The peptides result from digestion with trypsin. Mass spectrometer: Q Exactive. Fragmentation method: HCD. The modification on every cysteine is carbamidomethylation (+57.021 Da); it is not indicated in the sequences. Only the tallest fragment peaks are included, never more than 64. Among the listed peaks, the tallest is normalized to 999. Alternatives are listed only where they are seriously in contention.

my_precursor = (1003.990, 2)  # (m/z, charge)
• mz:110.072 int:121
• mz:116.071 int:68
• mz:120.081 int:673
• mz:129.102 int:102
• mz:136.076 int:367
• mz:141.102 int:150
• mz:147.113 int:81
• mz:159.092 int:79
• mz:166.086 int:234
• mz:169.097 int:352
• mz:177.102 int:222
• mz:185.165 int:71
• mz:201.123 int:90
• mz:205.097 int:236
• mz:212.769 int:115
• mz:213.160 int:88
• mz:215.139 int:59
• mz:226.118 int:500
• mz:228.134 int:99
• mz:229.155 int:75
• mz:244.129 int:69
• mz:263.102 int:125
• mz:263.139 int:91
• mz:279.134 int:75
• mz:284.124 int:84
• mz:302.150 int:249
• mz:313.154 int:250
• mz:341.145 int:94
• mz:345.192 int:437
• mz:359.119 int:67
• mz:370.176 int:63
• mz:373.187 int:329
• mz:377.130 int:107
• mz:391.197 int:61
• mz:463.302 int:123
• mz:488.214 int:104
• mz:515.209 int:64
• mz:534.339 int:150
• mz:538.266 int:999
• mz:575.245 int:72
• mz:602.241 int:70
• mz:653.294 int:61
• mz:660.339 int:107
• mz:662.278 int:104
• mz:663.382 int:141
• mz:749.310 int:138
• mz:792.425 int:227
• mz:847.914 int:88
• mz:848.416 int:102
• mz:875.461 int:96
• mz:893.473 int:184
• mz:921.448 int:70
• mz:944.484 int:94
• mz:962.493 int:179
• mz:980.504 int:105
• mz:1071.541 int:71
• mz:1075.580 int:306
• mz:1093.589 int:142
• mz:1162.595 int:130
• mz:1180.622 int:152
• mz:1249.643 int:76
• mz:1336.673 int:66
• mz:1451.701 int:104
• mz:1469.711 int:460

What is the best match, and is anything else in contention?
VLIHAEETSLSSSDPAGFF
Chance of being right: 99%

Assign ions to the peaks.
m/z 110.072: imm(H)
m/z 120.081: imm(F)
m/z 141.102: internal-PA-28
m/z 166.086: y1
m/z 169.097: internal-PA
m/z 177.102: internal-GF-28
m/z 185.165: a2
m/z 201.123: internal-SL
m/z 205.097: internal-GF
m/z 213.160: b2
m/z 226.118: internal-PAG
m/z 284.124: internal-DPA
m/z 313.154: y2
m/z 341.145: internal-DPAG
m/z 370.176: y3
m/z 373.187: internal-PAGF
m/z 377.130: internal-SSSD
m/z 463.302: b4
m/z 534.339: b5
m/z 538.266: y5
m/z 653.294: y6
m/z 663.382: b6
m/z 792.425: b7
m/z 847.914: b17^2
m/z 848.416: b17^2 isotope
m/z 875.461: b8-18
m/z 893.473: b8
m/z 921.448: b18^2
m/z 962.493: b9-18
m/z 980.504: b9
m/z 1075.580: b10-18
m/z 1093.589: b10
m/z 1180.622: b11
m/z 1249.643: b12-18
m/z 1336.673: b13-18
m/z 1451.701: b14-18
m/z 1469.711: b14

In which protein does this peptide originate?
Type 4 adapter protein IcmW (icmW, Q5ZS31), residues 100 to 118.